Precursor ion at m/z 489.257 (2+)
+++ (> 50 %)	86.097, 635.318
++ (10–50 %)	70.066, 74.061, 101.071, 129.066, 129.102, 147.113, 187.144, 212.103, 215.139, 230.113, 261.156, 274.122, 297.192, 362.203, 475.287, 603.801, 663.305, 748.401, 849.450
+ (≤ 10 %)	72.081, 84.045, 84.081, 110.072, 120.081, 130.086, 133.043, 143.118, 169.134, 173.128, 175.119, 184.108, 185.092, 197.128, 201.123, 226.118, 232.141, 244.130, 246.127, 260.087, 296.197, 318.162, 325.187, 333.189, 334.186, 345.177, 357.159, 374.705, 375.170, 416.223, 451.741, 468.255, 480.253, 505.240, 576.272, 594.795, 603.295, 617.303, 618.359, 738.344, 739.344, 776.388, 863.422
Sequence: GATIC(cam)ITNK (high)
Formula: C40H72N12O14S
Calculated mass: 976.5012 Da
Bond coverage: 7 of 8
Fragment annotation:
ion	m/z
imm(L/I)	86.097
y5	635.318
int(TI-28)	187.144
a2	101.071
y3	362.203
b3	230.113
imm(T)	74.061
y1-18	129.102
y6	748.401
y2	261.156
b3-18	212.103
b2	129.066
y4	475.287
y1	147.113
y7	849.450
int(IC(cam))	274.122
int(TI)	215.139
int(TI-18)	197.128
b4-18	325.187
p-18(2+)	480.253
y6(2+)	374.705
imm(K-17)	84.081
int(IC(cam)-28)	246.127
int(TIC(cam))	375.170
imm(C(cam))	133.043
y5(2+)	318.162
y1-17	130.086
y8-18(2+)	451.741
y3-17	345.177
int(TIC(cam)-18)	357.159
y5-18	617.303
y2-17	244.130
y7-18(2+)	416.223

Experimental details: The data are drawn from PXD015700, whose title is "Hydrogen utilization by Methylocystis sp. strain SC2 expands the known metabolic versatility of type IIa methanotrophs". The sample was obtained from Methylocystis hydrogenophila. The sample was digested using trypsin. The instrument used was Q Exactive.